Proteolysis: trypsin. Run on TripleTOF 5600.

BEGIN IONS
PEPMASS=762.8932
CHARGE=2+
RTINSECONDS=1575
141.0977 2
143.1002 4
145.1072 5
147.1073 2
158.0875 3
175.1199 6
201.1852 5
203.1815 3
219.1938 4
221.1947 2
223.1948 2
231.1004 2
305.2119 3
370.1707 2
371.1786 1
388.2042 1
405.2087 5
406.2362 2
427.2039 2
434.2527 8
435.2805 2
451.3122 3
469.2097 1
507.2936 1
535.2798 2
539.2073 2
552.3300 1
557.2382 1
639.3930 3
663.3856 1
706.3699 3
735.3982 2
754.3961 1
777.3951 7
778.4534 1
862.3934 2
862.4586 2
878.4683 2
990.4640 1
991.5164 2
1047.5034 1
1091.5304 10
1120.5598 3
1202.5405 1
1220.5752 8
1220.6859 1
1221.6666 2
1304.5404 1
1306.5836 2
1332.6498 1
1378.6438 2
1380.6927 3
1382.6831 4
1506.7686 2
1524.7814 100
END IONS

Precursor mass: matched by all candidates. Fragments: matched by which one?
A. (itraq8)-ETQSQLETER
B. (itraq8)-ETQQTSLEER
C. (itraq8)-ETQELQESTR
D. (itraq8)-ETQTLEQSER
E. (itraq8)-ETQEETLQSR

Final answer: A, (itraq8)-ETQSQLETER.

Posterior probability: 0.98
Peak labels:
175.1199	y1
405.2087	y3
388.2042	y6++
1091.5304	y9
434.2527	b1
878.4683	b5
991.5164	b6
1120.5598	b7
1332.6498	b9-H2O
1524.7814	precursor
305.2119	intact tag